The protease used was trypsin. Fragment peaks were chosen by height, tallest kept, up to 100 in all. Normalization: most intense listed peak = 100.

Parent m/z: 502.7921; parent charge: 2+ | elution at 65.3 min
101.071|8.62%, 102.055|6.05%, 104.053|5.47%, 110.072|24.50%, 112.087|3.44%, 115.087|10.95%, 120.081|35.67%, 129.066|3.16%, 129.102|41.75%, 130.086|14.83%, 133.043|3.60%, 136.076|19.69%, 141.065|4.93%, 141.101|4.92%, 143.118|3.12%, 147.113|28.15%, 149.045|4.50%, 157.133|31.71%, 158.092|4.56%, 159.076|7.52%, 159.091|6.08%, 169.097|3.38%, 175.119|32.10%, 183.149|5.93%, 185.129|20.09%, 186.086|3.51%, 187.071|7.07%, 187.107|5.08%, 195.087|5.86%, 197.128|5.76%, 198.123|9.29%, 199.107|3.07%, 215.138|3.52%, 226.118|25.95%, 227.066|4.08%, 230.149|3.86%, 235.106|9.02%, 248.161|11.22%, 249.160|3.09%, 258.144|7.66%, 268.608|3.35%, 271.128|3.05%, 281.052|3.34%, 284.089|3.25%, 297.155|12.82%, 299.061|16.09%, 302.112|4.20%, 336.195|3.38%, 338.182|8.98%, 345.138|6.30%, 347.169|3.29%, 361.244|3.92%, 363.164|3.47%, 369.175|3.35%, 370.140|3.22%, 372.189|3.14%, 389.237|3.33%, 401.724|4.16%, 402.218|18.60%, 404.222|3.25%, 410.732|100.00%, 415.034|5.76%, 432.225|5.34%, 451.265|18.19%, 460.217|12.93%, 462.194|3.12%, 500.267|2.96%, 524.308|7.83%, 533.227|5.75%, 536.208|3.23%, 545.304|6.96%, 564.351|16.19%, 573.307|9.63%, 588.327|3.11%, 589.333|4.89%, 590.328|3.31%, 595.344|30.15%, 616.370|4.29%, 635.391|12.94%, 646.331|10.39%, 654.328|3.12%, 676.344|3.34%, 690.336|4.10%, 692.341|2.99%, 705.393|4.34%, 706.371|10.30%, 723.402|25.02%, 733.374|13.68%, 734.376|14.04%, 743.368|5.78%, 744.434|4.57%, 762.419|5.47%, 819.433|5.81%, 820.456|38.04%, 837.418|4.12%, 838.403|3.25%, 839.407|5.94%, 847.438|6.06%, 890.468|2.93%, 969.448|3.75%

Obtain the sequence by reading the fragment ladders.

The precursor ion at m/z 502.7921 carries charge 2+, so its neutral mass is 1003.570 Da.

y series, C-terminal end first, starting from the mass of water plus a proton (19.018):
y1 147.113: +128.095 = K
y2 248.161: +101.048 = T
y3 361.244: +113.083 = L/I
y4 524.308: +163.064 = Y
y5 595.344: +71.036 = A
y6 723.402: +128.058 = Q
y7 820.456: +97.054 = P
Mass difference, last y ion to MH+: 184.12 = a gap that could be A + L/I

Partial sequence: {184.12}PQAYLTK. L = Leu or Ile.

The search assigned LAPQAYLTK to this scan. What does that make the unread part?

LA weighs 184.121, for the gap of 184.12.
The peptide's calculated mass is 1003.570 Da.

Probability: 99%
Labelled peaks:
- y1, 147.113
- y2, 248.161
- y3, 361.244
- y4, 524.308
- y5, 595.344
- y6, 723.402
- y7, 820.456
- y7++, 410.732
- b2, 185.129
- y1-H2O, 129.102
- y1-NH3, 130.086
- y2-H2O, 230.149
- y6-H2O, 705.393
- y6-NH3, 706.371
- y7-H2O++, 401.724
- y7-NH3++, 402.218
- a2, 157.133
- APQ internal, 297.155
- QAY internal, 363.164
- PQAY internal, 460.217
- PQAYL internal, 573.307
- imm Q, 101.071
- imm Y, 136.076